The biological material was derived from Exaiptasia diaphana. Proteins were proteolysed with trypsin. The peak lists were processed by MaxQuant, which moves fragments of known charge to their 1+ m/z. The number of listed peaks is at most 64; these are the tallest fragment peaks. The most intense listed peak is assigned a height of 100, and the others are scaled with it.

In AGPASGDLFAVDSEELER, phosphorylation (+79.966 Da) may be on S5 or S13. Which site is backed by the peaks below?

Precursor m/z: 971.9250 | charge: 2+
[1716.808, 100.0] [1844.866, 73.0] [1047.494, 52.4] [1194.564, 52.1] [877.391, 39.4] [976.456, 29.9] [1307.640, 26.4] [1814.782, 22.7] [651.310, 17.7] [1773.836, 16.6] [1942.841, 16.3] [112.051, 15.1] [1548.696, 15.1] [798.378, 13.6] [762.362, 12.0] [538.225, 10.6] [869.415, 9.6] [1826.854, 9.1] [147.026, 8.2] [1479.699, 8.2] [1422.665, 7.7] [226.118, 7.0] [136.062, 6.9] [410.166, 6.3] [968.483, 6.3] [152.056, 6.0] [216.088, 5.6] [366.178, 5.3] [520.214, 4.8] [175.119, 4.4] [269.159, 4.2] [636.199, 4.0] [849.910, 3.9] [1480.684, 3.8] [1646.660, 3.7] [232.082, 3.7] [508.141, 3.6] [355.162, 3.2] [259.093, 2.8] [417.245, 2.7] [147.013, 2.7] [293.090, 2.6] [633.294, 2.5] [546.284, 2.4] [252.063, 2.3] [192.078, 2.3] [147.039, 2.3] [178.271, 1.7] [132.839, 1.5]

With the modification at S5, the peptide reads AGPAS[+79.9663]GDLFAVDSEELER. A modification at S5 accounts for y7+ at 877.391, y9+ at 1047.494 and y10+ at 1194.564, whereas one at S13 does not.

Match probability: 99%
Peak identities:
y1+	175.12
y3+	417.25
y4+	546.28
y6+	762.36
y7+	877.39
y8+	976.46
y9+	1047.49
y10+	1194.56
y11+	1307.64
y12+	1422.67
y13+	1479.70
y16+	1814.78
b3+	226.12
b7+	636.20
y16-H3PO4+	1716.81
y17-H3PO4+	1773.84
b5-H3PO4+	366.18
b7-H3PO4+	538.23
b8-H3PO4+	651.31
b9-H3PO4+	798.38
b10-H3PO4+	869.42
b11-H3PO4+	968.48
p+	1942.84
internal EE	259.09
internal PAS[+79.9663]GD	508.14
y13+ isotope	1480.68